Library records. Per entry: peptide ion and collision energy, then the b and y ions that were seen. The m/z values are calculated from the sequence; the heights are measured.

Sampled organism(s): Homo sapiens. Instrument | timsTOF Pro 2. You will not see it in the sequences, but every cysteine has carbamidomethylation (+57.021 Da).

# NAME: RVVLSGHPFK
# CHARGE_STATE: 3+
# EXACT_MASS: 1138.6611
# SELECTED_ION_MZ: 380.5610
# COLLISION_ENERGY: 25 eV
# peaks
256.177  60.6 <b2+>
293.161  65.0 <y5++>
294.181  68.1 <y2+>
355.245  63.1 <b3+>
375.224  100.0 <b7++>
391.234  96.9 <y3+>
393.219  98.7 <y7++>
468.329  55.0 <b4+>
528.293  35.6 <y4+>
555.361  74.4 <b5+>
585.314  58.7 <y5+>
612.383  60.6 <b6+>
672.346  48.8 <y6+>
749.442  65.0 <b7+>
785.430  49.4 <y7+>

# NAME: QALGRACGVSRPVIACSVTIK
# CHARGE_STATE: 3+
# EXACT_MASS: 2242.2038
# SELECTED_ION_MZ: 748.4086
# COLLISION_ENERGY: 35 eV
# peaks
361.245  65.3 <y3+>
547.345  28.7 <y5+>
578.804  100.0 <b11++>
622.363  70.1 <y11++>
743.924  76.0 <y14++>
848.940  54.5 <b16++>
892.456  13.8 <b17++>
941.991  67.1 <b18++>
992.514  80.9 <b19++>
1000.499  52.1 <b10+>
1049.056  84.4 <b20++>

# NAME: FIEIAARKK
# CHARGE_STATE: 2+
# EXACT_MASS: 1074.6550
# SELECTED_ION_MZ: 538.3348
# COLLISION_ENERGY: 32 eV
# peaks
261.160  22.3 <b2+>
275.208  5.1 <y2+>
390.202  18.0 <b3+>
431.309  8.2 <y3+>
502.346  4.0 <y4+>
503.286  5.6 <b4+>
573.383  45.8 <y5+>
574.324  4.5 <b5+>
686.467  39.7 <y6+>
801.462  4.5 <b7+>
815.510  100.0 <y7+>
928.594  3.9 <y8+>
929.557  6.2 <b8+>